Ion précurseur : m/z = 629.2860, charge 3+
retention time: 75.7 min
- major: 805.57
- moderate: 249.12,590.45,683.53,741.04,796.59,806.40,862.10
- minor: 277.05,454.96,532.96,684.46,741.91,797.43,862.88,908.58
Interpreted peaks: y8++ at 532.96, y9++ at 590.45, y10++ at 683.53, y11++ at 741.04, y12++ at 805.57, y13++ at 862.10, b2 at 277.05, y12-H2O++ at 796.59, a2 at 249.12
Possible peptides:
1. YLEDWDRPEFMQEK 0.99
Mods: none
Chemical formula: C85H120N20O27S
Monoisotopic mass: 1884.8352 Da
Bonds covered: 6 of 13
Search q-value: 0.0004
Precursor neutral mass: 1884.836 Da
Order not fixed by the main ion series: R7-K14

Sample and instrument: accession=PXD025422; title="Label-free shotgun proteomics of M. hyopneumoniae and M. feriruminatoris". The study's record names Mesomycoplasma hyopneumoniae 232 and Mycoplasma feriruminatoris. Sample conditions: strain: 232; material: cells; medium: Hayflick medium without glucose with 0.5% sodium pyruvate; time: 48 h growth. The protein sample was treated with trypsin for digestion. Spectra were recorded on LTQ Orbitrap Velos using CID fragmentation. Fragment masses are of low resolution, good to about 0.5 m/z.